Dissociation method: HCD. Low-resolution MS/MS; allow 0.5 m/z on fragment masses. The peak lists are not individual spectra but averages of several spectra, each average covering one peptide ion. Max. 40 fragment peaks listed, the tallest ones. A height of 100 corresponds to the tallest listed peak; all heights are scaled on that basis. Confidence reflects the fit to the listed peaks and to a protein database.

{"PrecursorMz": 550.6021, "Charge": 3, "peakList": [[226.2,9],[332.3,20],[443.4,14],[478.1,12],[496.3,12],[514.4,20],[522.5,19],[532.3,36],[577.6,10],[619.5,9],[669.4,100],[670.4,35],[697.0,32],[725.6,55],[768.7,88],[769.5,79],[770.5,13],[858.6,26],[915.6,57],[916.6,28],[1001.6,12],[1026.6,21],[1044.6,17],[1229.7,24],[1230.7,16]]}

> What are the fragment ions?
mz,ion
332.3,y3
514.4,y5-H2O
522.5,y9^2+
532.3,y5
669.4,y6
670.4,y6 M+1
697.0,y12^2+
725.6,y13^2+
768.7,y14^2+
915.6,y8
916.6,y8 M+1
1026.6,y9-NH3
1229.7,y11
1230.7,y11 M+1

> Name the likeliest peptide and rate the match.
ISGYGEQFVHEANAK, probability 99%